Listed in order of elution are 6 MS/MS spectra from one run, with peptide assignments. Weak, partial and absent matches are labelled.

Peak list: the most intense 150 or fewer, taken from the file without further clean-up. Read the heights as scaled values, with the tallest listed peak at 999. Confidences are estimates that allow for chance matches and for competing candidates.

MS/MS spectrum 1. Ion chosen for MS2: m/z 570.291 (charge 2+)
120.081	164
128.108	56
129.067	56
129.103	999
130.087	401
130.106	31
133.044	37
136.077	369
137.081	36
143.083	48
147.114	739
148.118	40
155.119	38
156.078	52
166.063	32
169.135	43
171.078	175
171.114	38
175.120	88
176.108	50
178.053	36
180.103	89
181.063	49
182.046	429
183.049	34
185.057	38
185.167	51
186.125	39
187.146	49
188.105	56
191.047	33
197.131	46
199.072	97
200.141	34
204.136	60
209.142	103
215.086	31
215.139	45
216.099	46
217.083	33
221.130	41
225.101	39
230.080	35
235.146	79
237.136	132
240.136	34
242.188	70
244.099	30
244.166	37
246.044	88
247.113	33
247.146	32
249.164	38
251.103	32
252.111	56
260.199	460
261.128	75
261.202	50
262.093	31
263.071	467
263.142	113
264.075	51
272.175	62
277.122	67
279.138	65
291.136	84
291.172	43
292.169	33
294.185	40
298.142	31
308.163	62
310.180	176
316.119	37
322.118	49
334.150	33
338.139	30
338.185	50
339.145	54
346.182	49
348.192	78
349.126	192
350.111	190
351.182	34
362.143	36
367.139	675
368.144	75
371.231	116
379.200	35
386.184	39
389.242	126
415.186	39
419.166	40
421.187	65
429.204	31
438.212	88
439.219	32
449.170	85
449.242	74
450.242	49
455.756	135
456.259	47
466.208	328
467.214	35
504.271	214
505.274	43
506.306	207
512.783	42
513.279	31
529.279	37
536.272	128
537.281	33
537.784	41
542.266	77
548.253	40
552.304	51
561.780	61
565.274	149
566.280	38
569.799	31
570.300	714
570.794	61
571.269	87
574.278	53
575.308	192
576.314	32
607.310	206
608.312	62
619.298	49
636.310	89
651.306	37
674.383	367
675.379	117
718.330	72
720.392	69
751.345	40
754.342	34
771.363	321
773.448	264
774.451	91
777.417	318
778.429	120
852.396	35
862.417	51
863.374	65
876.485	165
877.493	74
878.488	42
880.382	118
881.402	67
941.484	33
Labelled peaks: 147.114 y1 +K, 260.199 y2 +L, 389.242 y3 +E, 504.271 y4 +N(deam), 575.308 y5 +A, 674.383 y6 +V, 773.448 y7 +V, 455.756 y8++ +H, 512.783 y9++ +N, 230.080 b2 +DN, 367.139 b3 +H, 466.208 b4 +V, 565.274 b5 +V, 636.310 b6 +A, 751.345 b7 +N(deam), 880.382 b8 +E, 129.103 y1-H2O, 130.087 y1-NH3, 242.188 y2-H2O, 371.231 y3-H2O, 349.126 b3-H2O, 350.111 b3-NH3, 548.253 b5-NH3, 339.145 a3, 438.212 a4, 537.281 a5, 852.396 a8, 561.780 precursor-NH3++, 316.119 internal-AN(deam)E, 351.182 internal-NHV, 415.186 internal-VAN(deam)E, 429.204 internal-AN(deam)EL, 130.106 y1-H2O 13C, 148.118 y1 13C, 261.202 y2 13C, 368.144 b3 13C, 439.219 a4 13C, 456.259 y8++ 13C, 467.214 b4 13C, 505.274 y4 13C, 566.280 b5 13C, 576.314 y5 13C, 774.451 y7 13C
Ranked matches:
1. DNHVVAN(deam)ELK - confident, 99%
Modifications: deamidation on N7 | Formula: C48H78N14O18 | Monoisotopic mass: 1138.5619 Da | Share of listed intensity explained: 44% | Cleavages seen: 9 of 9

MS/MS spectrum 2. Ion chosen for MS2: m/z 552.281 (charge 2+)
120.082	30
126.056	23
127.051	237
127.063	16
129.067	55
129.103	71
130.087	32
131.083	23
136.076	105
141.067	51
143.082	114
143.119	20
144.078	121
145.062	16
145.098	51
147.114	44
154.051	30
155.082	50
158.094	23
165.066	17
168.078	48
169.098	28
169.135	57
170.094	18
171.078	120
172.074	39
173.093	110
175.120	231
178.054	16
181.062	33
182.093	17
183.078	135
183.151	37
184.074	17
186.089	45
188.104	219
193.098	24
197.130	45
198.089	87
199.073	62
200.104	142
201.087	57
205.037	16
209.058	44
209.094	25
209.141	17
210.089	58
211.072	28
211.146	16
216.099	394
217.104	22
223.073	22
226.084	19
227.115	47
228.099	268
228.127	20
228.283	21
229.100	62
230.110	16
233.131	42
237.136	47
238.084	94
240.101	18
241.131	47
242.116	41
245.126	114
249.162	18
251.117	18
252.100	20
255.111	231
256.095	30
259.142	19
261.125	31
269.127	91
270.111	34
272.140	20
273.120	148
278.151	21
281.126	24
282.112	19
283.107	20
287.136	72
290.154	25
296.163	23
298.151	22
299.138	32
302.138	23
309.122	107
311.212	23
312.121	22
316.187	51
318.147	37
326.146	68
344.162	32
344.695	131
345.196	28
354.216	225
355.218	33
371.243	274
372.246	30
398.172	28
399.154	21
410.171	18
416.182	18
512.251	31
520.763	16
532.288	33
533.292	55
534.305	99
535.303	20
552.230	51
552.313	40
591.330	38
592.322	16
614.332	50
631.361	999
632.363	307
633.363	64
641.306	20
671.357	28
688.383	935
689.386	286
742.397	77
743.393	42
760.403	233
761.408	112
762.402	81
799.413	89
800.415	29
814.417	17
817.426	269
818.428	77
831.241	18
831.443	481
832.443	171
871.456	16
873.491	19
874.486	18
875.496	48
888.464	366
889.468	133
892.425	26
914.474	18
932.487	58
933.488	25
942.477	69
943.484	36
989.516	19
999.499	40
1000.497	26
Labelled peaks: no assignments
Ranked matches: not identified

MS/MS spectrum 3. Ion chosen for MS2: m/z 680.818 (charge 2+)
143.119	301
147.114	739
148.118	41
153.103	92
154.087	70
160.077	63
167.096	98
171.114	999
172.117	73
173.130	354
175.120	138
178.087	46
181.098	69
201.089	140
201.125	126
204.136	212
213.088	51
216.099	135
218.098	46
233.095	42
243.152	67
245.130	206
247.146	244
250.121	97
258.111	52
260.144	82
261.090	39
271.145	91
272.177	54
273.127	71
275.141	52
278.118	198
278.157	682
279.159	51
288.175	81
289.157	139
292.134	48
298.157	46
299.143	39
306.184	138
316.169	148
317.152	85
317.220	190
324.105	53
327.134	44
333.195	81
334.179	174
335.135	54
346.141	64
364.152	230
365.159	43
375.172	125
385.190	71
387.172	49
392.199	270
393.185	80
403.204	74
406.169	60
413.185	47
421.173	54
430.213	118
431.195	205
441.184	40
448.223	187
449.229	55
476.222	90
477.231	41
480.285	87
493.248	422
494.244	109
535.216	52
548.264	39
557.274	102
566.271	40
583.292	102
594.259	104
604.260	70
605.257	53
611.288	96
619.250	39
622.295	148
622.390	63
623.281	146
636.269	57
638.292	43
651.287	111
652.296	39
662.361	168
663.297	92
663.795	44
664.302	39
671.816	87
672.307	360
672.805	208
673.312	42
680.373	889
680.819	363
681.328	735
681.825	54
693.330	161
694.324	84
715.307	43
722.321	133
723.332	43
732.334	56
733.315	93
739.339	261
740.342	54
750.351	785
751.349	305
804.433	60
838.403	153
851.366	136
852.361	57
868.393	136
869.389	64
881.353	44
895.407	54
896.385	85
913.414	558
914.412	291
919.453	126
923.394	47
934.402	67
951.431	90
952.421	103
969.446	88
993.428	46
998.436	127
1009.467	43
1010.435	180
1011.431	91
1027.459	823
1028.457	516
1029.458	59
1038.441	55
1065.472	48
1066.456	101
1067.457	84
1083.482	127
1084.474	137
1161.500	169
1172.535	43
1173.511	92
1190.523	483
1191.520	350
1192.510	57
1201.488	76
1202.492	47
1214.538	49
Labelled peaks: 147.114 y1 +K, 278.157 y2 +M, 392.199 y3 +N, 493.248 y4 +T, 622.295 y5 +E, 693.330 y6 +A, 750.351 y7 +G, 913.414 y8 +Y, 1027.459 y9 +N, 1190.523 y10 +Y, 171.114 b1 +(ac)-K, 334.179 b2 +Y, 448.223 b3 +N, 611.288 b4 +Y, 868.393 b7 +GAE, 969.446 b8 +T, 1083.482 b9 +N, 260.144 y2-H2O, 375.172 y3-NH3, 476.222 y4-NH3, 732.334 y7-H2O, 895.407 y8-H2O, 896.385 y8-NH3, 1010.435 y9-NH3, 316.169 b2-H2O, 317.152 b2-NH3, 430.213 b3-H2O, 431.195 b3-NH3, 594.259 b4-NH3, 651.287 b5-NH3, 722.321 b6-NH3, 851.366 b7-NH3, 951.431 b8-H2O, 952.421 b8-NH3, 1065.472 b9-H2O, 1066.456 b9-NH3, 143.119 a1, 306.184 a2, 583.292 a4, 671.816 precursor-H2O++, 672.307 precursor-NH3++, 680.819 precursor++, 201.089 internal-AE, 216.099 internal-TN, 250.121 internal-YN-CO, 258.111 internal-GAE, 278.118 internal-YN, 292.134 internal-YGA, 335.135 internal-NYG, 421.173 internal-YGAE, 441.184 internal-YNY, 148.118 y1 13C, 172.117 b1 13C, 279.159 y2 13C, 449.229 b3 13C, 652.296 b5-NH3 13C, 672.805 precursor-NH3++ 13C, 673.312 precursor-NH3++ 13C2, 751.349 y7 13C, 869.389 b7 13C, 914.412 y8 13C, 1011.431 y9-NH3 13C, 1028.457 y9 13C, 1029.458 y9 13C2, 1067.457 b9-NH3 13C, 1191.520 y10 13C
Ranked matches:
1. (ac)-KYNYGAETNMK - probable, 90%
Modifications: acetylation on the N-terminus | Formula: C59H89N15O20S | Monoisotopic mass: 1359.6129 Da | Share of listed intensity explained: 61% | Cleavages seen: 10 of 10 | Taxon: Bombyx mori

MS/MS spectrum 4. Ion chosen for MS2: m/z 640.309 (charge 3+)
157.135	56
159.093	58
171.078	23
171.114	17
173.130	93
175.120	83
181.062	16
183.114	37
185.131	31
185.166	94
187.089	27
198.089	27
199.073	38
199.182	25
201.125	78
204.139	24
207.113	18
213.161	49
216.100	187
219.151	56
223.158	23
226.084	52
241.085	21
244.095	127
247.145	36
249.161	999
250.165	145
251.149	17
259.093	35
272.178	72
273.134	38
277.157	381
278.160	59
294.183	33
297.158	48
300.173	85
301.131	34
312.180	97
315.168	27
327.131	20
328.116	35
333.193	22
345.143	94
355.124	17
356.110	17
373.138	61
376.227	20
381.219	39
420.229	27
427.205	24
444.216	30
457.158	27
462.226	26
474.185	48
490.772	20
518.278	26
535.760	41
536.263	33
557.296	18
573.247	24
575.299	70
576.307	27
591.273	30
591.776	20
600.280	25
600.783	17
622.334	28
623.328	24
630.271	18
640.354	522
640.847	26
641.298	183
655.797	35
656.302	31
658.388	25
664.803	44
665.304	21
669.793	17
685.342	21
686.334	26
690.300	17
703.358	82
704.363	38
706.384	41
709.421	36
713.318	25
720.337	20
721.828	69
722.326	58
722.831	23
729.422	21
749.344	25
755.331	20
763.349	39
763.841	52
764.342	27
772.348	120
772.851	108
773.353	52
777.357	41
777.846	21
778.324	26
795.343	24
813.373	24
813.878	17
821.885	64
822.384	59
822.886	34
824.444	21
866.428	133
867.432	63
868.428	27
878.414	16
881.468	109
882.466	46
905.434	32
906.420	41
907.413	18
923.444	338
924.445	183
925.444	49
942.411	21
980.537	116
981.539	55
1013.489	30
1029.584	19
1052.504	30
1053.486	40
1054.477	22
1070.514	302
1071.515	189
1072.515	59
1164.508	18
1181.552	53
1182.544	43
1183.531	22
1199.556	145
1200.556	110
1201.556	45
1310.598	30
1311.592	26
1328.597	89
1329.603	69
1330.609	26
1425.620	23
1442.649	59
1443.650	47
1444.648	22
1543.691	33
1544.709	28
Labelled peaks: 294.183 y2 +FK, 381.219 y3 +S, 575.299 y4 +H(cam), 703.358 y5 +Q, 866.428 y6 +Y, 923.444 y7 +G, 462.226 y7++, 1070.514 y8 +F, 535.760 y8++, 1199.556 y9 +E, 600.280 y9++, 1328.597 y10 +E, 664.803 y10++, 1442.649 y11 +N, 721.828 y11++, 1543.691 y12 +T, 772.348 y12++, 821.885 y13++ +V, 277.157 b2 +YL, 376.227 b3 +V, 1053.486 b9, 813.373 b13++, 685.342 y5-H2O, 686.334 y5-NH3, 905.434 y7-H2O, 906.420 y7-NH3, 1052.504 y8-H2O, 1181.552 y9-H2O, 591.273 y9-H2O++, 1310.598 y10-H2O, 655.797 y10-H2O++, 1425.620 y11-NH3, 713.318 y11-NH3++, 763.349 y12-H2O++, 763.841 y12-NH3++, 249.161 a2, 173.130 internal-VT-CO, 183.114 internal-VT-H2O, 185.166 internal-LV-CO, 198.089 internal-TN-H2O, 201.125 internal-VT, 213.161 internal-LV, 216.100 internal-TN, 226.084 internal-NE-H2O, 241.085 internal-EE-H2O, 244.095 internal-NE, 259.093 internal-EE, 297.158 internal-VTN-H2O, 315.168 internal-VTN, 327.131 internal-TNE-H2O, 345.143 internal-TNE, 373.138 internal-NEE, 444.216 internal-VTNE, 474.185 internal-TNEE, 573.247 internal-YQH(cam)S, 250.165 a2 13C, 278.160 b2 13C, 536.263 y8++ 13C, 576.307 y4 13C, 591.776 y9-H2O++ 13C, 600.783 y9++ 13C, 656.302 y10-H2O++ 13C, 665.304 y10++ 13C, 704.363 y5 13C, 722.326 y11++ 13C, 722.831 y11++ 13C2, 764.342 y12-NH3++ 13C, 772.851 y12++ 13C, 773.353 y12++ 13C2, 813.878 b13++ 13C, 822.384 y13++ 13C, 822.886 y13++ 13C2, 867.432 y6 13C, 868.428 y6 13C2, 924.445 y7 13C, 925.444 y7 13C2, 1071.515 y8 13C, 1072.515 y8 13C2, 1200.556 y9 13C, 1201.556 y9 13C2, 1311.592 y10-H2O 13C, 1329.603 y10 13C, 1330.609 y10 13C2, 1443.650 y11 13C, 1444.648 y11 13C2
Ranked matches:
1. YLVTNEEFGYQH(cam)SFK - likely, 70%
2. another sequence or form - unlikely, 30%

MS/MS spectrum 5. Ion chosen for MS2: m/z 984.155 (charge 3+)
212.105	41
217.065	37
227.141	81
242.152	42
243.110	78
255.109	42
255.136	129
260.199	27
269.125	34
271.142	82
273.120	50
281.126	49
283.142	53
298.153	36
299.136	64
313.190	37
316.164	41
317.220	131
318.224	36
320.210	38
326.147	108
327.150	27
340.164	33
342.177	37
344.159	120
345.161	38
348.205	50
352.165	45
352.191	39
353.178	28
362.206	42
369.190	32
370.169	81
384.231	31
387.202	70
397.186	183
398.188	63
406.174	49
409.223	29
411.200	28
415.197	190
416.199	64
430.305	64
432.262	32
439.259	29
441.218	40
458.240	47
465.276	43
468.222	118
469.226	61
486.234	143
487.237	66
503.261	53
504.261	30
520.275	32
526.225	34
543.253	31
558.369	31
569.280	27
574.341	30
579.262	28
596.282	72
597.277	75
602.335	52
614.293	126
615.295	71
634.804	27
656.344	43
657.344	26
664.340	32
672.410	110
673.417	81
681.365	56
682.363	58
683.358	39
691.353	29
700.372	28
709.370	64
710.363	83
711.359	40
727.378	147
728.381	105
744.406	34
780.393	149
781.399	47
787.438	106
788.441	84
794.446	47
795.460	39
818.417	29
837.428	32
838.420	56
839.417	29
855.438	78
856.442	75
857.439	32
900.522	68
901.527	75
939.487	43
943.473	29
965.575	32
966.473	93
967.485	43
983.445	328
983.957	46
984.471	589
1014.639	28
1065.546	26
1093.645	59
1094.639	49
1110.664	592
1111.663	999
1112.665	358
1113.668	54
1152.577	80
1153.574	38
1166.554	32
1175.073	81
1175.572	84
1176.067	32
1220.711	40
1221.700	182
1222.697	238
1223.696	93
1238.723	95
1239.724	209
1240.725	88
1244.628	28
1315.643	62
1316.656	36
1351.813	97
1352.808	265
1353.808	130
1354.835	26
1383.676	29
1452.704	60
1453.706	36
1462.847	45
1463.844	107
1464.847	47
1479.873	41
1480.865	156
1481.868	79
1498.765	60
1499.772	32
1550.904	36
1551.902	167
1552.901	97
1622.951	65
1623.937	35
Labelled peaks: 362.206 y3 +SQK, 520.275 y5 +SA, 342.177 y6++ +Y, 780.393 y7 +P, 966.473 y8 +W, 1065.546 y9 +V, 1152.577 y10 +S, 1315.643 y11 +Y, 1452.704 y12 +H, 1175.073 y20++, 255.136 b2 +(+26)-VE, 352.191 b3 +P, 465.276 b4 +L, 602.335 b5 +H, 1498.765 b13, 818.417 b14++ +H, 943.473 b16++ +YS, 1166.554 y20-NH3++, 634.804 b11-H2O++, 691.353 b12-H2O++, 227.141 a2, 574.341 a5, 781.399 y7 13C, 1153.574 y10 13C, 1175.572 y20++ 13C, 1176.067 y20++ 13C2, 1316.656 y11 13C, 1453.706 y12 13C, 1499.772 b13 13C
Ranked matches:
1. (+26)-VEPLHPDQDQTLVHYSVWPYSASQK - possible, 40%
2. another sequence or form - possible, 60%

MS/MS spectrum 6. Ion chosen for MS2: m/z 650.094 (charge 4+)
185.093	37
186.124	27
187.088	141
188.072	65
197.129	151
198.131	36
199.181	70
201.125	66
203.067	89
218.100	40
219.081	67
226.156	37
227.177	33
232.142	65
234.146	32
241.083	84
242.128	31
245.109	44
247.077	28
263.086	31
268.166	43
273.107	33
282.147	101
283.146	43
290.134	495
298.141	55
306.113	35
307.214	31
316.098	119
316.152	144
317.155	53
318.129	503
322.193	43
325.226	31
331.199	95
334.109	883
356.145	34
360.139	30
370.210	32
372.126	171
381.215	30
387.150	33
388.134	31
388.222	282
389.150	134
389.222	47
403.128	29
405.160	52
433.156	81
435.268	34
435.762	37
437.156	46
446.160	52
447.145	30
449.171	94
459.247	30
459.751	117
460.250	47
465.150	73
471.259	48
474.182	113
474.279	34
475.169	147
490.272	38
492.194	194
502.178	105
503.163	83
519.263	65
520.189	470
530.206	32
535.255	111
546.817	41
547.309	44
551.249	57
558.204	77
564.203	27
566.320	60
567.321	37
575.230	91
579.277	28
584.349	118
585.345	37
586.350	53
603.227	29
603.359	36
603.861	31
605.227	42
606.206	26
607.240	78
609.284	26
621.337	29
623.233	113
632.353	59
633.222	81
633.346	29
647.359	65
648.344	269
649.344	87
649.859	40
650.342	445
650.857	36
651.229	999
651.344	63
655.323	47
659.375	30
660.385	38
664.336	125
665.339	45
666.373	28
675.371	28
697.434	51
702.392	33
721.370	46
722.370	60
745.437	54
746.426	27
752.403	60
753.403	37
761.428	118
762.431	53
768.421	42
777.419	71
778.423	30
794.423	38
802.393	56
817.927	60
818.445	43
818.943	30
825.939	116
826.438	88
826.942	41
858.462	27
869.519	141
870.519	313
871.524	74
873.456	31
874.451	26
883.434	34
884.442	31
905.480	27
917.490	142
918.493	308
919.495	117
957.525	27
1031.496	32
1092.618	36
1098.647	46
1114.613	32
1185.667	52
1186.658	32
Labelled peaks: 234.146 y2 +SK, 331.199 y3 +P, 388.222 y4 +G, 535.255 y5 +M(ox), 648.344 y6 +L, 761.428 y7 +L, 381.215 y7++, 226.156 b2 +KP, 325.226 b3 +V, 490.272 b9++, 1092.618 b10 +L, 546.817 b10++, 603.359 b11++ +L, 474.279 b14+++ +GSA, 768.421 b15++ +D, 825.939 b16++ +D, 370.210 y4-H2O, 471.259 y5-CH4SO, 307.214 b3-H2O, 905.480 b8-NH3, 666.373 b13-H2O++, 702.392 b14-NH3++, 389.222 y4 13C, 603.861 b11++ 13C, 649.344 y6 13C, 762.431 y7 13C, 826.438 b16++ 13C, 826.942 b16++ 13C2
Ranked matches:
1. KPVALLM(diox)HGLLGSADDWLLM(ox)GPSK - unlikely, 35%
2. another sequence or form - likely, 65%

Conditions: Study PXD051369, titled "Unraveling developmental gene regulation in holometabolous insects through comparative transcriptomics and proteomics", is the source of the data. Organism(s): Bombyx mori. Sample details: material: whole animal; time: egg, freshly laid (white); stage: egg. Digestion of the proteins employed trypsin. Instrument: Orbitrap Exploris 480 (fragmentation by HCD).